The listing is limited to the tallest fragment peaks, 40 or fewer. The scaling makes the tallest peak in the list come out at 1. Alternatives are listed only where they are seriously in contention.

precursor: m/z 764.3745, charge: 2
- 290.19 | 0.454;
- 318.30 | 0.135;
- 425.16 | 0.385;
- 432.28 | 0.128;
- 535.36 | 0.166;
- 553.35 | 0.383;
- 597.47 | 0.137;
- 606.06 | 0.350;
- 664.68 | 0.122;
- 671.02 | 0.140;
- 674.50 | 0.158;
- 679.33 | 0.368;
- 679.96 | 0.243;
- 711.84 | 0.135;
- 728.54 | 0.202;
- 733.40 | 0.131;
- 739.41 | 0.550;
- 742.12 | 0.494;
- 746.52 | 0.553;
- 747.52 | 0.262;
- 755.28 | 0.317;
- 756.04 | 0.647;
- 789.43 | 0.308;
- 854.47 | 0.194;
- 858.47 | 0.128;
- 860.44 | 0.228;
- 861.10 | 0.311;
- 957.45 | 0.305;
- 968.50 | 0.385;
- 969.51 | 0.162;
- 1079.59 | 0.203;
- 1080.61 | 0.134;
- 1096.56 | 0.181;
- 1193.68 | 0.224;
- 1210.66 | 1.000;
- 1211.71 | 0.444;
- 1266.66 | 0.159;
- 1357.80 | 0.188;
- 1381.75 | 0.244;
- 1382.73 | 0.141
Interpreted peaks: 425.16 -> y(3), 553.35 -> y(4), 739.41 -> y(6), 854.47 -> y(7), 968.50 -> y(8), 1096.56 -> y(9), 1210.66 -> y(10), 606.06 -> y(10)++, 1357.80 -> y(11), 679.33 -> y(11)++, 318.30 -> b(2), 432.28 -> b(3), 674.50 -> b(5), 789.43 -> b(6), 1266.66 -> b(10), 1381.75 -> b(11), 535.36 -> y(4)-H2O, 1079.59 -> y(9)-NH3, 1193.68 -> y(10)-NH3, 858.47 -> b(7)-H2O, 957.45 -> b(8)-H2O, 290.19 -> a(2), 755.28 -> prec-H2O++, 969.51 -> y(8) isotope, 1080.61 -> y(9)-NH3 isotope, 1211.71 -> y(10) isotope, 1382.73 -> b(11) isotope
ID: [Carbamidomethyl]-LFNQNDSVKYDK (85%)
Mods: carbamidomethylation on the N-terminus | Calculated monoisotopic mass: 1526.7365 Da | Cleavages seen: 10 of 11 | Protein's organism: Staphylococcus aureus | Precursor neutral mass: 1526.734 Da

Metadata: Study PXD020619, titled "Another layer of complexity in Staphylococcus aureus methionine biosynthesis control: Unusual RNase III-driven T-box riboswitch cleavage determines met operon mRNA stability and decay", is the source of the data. This sample is of Staphylococcus aureus subsp. aureus str. Newman origin. Sample conditions: strain: Newman; material: cells; medium: chemically defined medium without methionine; treatment: methionine addition after methionine deprivation; dose: 10 mM methionine; time: 240 min after methionine addition; method: Orbitrap Elite, label-free. The proteins had been digested by trypsin. Which fragmentation method? CID. Fragment masses are of low resolution, good to about 0.5 m/z.